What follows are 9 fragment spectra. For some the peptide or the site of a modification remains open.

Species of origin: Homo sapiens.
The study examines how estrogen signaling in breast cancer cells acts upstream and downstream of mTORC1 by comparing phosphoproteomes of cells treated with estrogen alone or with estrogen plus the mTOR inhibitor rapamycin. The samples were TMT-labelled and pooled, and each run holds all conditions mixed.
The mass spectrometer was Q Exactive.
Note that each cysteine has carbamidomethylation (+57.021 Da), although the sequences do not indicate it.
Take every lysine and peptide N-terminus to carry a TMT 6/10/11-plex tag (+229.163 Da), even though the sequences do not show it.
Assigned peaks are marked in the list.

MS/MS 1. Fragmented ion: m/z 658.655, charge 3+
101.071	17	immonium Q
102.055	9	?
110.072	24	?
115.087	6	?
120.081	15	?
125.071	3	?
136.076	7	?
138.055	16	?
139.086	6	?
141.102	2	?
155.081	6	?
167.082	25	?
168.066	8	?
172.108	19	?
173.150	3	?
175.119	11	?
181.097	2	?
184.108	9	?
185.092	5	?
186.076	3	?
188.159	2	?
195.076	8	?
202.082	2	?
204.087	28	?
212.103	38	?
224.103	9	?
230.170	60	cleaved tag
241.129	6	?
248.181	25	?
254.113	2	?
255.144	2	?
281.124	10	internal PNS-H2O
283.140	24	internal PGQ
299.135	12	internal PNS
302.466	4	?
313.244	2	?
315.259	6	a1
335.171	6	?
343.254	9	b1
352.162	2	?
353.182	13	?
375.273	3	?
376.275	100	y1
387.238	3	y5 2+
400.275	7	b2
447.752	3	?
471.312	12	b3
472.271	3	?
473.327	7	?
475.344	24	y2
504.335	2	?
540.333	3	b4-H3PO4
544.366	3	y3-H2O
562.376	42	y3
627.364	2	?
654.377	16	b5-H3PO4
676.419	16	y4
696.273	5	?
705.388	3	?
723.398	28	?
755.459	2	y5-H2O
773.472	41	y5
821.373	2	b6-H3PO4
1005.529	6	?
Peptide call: LGAS(ph)NS(ph)PGQPNSVK
Chance of being right: 0.99
Protein match: RNA-binding protein 25 (RBM25, P49756); Stretches of unproven order: S4-Q9

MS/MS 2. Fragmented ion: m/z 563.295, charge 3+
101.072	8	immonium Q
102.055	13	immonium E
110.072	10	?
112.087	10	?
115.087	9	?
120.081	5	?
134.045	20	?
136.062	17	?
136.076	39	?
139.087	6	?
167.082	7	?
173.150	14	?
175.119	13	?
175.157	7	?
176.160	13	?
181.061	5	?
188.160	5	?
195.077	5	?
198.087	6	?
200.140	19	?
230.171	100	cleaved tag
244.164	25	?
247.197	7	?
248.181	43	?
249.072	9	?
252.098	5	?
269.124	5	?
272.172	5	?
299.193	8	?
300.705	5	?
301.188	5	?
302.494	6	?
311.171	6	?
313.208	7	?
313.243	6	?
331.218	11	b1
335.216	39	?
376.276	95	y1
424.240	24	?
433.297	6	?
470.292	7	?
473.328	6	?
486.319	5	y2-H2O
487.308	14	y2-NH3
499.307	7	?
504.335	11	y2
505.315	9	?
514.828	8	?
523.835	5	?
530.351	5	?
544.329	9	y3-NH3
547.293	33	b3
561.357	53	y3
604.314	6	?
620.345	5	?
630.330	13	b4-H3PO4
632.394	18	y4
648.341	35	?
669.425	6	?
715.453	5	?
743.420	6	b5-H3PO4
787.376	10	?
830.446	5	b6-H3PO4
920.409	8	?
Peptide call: TSET(ph)LSQAGQK
Chance of being right: 0.55
Runners-up: TSETLS(ph)QAGQK - 0.40
Protein match: Tumor protein D52 (TPD52, P55327)

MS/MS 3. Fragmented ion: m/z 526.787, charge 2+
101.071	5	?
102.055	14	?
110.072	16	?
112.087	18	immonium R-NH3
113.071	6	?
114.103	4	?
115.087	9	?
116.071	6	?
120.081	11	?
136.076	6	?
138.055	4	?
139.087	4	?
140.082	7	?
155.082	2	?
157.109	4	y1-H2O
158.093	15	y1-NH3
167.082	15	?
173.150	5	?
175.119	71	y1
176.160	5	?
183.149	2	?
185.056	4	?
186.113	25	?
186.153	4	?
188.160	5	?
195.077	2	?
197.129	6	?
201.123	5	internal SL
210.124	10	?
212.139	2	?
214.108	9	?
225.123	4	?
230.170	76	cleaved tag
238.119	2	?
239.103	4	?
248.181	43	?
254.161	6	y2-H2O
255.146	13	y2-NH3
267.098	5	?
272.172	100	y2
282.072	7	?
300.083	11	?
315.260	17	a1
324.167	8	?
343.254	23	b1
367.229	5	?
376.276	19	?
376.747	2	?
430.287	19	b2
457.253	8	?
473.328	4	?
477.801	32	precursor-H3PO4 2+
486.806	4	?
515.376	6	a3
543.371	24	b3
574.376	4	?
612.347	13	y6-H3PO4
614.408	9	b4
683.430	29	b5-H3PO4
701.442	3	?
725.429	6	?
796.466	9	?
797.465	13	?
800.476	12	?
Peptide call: ISLAS(ph)PR
Chance of being right: 0.90
Stretches of unproven order: none

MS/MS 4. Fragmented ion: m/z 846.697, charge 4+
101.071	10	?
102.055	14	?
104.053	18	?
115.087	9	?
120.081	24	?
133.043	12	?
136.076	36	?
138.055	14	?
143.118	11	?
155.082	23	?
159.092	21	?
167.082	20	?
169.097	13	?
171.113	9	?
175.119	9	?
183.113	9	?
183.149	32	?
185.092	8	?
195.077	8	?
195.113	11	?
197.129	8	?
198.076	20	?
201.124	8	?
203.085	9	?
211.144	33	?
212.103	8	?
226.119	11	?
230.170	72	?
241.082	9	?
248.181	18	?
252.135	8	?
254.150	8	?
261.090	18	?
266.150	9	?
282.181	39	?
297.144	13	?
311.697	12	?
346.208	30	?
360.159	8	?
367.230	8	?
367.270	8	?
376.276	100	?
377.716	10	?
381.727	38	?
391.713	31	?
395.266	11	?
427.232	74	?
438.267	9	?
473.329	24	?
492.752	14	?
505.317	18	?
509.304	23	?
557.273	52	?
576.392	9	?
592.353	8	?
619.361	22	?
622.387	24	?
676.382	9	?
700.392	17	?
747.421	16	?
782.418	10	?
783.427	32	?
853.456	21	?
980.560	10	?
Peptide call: no reliable match

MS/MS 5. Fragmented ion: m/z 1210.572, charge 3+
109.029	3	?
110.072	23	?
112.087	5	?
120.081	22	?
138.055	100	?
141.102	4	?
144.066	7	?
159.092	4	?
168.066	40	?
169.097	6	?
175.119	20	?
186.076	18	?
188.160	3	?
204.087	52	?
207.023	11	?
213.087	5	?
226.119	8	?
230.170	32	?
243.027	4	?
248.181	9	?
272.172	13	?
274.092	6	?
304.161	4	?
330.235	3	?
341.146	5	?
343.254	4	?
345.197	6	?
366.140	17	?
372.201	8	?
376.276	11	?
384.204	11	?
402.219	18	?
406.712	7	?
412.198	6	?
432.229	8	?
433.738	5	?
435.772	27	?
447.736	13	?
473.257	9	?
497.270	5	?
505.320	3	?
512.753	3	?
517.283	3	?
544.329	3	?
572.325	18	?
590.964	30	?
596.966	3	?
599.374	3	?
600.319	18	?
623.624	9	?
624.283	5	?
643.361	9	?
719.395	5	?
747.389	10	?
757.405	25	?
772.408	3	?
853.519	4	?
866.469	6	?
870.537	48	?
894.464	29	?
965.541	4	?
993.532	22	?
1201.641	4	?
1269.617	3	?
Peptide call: no peptide assigned

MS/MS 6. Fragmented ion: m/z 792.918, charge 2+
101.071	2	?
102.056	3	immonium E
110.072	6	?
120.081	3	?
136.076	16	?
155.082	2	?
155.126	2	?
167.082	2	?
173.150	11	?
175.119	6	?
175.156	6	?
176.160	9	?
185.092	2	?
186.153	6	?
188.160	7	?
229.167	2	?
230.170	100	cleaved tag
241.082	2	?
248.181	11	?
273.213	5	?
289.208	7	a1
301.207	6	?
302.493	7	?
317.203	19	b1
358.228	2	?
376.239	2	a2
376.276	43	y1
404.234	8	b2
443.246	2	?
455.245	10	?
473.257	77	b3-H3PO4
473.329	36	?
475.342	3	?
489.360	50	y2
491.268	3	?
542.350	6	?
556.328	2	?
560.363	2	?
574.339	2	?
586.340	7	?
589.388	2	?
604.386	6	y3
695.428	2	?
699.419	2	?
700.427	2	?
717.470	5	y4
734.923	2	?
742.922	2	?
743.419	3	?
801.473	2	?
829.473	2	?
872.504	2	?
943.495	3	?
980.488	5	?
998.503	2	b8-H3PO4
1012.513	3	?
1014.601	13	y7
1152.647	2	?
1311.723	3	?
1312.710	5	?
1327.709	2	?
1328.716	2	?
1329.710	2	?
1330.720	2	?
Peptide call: SSS(ph)PAELDLK
Chance of being right: 0.99
Protein match: Ral GTPase-activating protein subunit alpha-2 (RALGAPA2, Q2PPJ7); Stretches of unproven order: P4-E6

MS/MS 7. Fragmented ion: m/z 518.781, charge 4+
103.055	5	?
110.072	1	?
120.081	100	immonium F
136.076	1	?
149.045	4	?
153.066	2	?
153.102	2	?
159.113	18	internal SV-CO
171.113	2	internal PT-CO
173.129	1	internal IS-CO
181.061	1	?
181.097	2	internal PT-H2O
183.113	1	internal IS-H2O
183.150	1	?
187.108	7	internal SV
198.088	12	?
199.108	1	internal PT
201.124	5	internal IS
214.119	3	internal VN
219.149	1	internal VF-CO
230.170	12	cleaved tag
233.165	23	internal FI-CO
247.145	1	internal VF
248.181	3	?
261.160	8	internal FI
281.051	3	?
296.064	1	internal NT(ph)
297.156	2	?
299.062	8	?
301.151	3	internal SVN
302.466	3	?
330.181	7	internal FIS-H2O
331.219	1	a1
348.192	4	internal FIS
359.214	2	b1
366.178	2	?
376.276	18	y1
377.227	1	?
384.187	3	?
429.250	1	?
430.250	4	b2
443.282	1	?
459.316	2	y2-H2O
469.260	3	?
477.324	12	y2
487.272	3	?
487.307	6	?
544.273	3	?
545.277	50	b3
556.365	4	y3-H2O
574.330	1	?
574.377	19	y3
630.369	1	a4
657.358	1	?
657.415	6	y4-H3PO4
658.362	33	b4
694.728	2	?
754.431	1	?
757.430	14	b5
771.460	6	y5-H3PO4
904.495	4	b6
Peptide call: EADLVFISVNT(ph)PTK
Chance of being right: 0.95
Protein match: UDP-glucose 6-dehydrogenase (UGDH, O60701); Stretches of unproven order: I7-T11

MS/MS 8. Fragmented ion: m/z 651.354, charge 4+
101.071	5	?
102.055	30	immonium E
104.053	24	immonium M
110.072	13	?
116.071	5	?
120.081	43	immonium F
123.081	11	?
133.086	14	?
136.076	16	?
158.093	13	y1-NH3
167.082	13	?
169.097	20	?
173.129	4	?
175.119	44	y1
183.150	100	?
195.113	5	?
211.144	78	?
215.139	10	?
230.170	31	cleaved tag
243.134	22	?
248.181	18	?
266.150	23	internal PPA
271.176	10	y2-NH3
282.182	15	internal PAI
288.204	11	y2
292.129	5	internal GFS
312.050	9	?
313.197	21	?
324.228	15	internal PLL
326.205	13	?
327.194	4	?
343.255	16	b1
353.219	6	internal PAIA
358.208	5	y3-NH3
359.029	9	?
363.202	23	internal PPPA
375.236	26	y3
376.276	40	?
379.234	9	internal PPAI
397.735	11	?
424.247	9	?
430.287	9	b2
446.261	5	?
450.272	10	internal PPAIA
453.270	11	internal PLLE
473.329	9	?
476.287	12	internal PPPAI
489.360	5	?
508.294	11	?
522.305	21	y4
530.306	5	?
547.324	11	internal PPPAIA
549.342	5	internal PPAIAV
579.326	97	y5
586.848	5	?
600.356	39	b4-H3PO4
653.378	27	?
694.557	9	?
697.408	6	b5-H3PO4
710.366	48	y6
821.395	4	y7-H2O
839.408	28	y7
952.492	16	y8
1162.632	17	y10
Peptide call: LSTS(ph)PPPPAIAVPLLEMGFSLR
Chance of being right: 0.70
Runners-up: LST(ph)SPPPPAIAVPLLEMGFSLR - 0.25
Protein match: Probable E3 ubiquitin-protein ligase HERC1 (HERC1, Q15751)

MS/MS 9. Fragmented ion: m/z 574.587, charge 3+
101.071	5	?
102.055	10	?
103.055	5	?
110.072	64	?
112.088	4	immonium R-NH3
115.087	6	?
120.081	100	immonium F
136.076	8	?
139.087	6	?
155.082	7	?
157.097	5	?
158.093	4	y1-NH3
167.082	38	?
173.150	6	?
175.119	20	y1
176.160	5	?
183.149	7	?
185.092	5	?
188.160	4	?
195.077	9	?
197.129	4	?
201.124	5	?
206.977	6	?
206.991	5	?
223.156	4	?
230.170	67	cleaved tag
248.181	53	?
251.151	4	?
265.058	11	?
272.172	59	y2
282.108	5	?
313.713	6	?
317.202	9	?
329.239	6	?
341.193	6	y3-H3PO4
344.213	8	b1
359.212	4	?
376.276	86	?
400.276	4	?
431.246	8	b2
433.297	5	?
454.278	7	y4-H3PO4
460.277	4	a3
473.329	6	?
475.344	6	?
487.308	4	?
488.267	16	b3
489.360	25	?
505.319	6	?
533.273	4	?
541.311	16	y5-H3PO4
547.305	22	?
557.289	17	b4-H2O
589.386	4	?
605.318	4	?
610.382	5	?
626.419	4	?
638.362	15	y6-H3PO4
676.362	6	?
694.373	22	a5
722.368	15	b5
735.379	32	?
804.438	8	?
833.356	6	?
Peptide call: NSGSFPS(ph)PSIS(ph)PR
Chance of being right: 0.95
Protein match: Microtubule-associated tumor suppressor 1 (MTUS1, Q9ULD2); Stretches of unproven order: S4-F5, P6-S11